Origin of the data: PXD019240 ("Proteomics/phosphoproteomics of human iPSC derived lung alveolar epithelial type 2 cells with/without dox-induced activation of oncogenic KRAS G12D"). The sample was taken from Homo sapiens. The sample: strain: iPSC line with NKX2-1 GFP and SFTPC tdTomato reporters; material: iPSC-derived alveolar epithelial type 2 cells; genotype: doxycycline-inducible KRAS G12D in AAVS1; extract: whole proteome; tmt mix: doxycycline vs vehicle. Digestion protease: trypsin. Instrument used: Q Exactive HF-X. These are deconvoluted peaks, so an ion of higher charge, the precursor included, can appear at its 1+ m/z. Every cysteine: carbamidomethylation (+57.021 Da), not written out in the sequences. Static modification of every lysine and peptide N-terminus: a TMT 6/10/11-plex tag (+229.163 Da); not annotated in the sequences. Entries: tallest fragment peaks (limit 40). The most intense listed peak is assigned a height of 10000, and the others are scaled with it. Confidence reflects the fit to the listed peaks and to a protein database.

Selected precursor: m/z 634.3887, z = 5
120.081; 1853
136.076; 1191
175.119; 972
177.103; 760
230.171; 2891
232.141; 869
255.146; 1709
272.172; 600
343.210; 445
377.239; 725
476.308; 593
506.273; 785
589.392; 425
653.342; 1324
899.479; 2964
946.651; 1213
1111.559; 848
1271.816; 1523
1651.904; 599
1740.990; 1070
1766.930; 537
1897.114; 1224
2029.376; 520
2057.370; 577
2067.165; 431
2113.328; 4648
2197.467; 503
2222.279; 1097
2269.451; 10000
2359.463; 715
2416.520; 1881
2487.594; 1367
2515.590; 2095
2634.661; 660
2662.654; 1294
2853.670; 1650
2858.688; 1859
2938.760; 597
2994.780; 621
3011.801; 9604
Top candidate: FVIKPIDKKAPDFVFYAPR
Estimated probability: 0.99
Mods: only the fixed ones
Elemental formula: C143[13C]16H247N29[15N]4O33
Mass error: -0.3 ppm
Matched intensity: 63%
Cleavages seen: 13 of 18
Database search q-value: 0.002
Neutral mass: 3166.907 Da
Stretches of unproven order: P5-D7, K8-A10, P11-D12
Fragment annotation:
F immonium	120.081
Y immonium	136.076
y1	175.119
cleaved tag	230.171
y2-17	255.146
y2	272.172
y3	343.210
b1	377.239
b2	476.308
y4	506.273
b3	589.392
y5	653.342
y7	899.479
b4	946.651
y9	1111.559
b7	1271.816
y12	1897.114
a10	2029.376
b10	2057.370
y15	2222.279
b12	2269.451
b13	2416.520
a14	2487.594
b14	2515.590
a15	2634.661
b15	2662.654